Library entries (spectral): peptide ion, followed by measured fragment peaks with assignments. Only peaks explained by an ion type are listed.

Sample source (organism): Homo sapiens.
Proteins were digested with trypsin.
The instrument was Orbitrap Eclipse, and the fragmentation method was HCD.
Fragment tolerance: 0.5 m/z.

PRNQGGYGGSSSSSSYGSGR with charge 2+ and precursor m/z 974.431
175.02,9 "y1"
254.12,18 "b2"
359.21,9 "y4-NH3"
376.10,15 "y4"
479.16,9 "b4-NH3"
618.26,9 "b13^2"
800.33,13 "y8"
830.24,14 "b8"
887.37,20 "y9 or b9"
965.38,100 "precursor-H2O^2"
1118.43,13 "y12"
1175.42,19 "y13"
1217.45,10 "b13-H2O"
1304.67,8 "b14-H2O"
1338.59,15 "y14"
1580.60,9 "y17"
1694.61,27 "y18"
1695.61,10 "y18 13C"
Chance of being right: 99%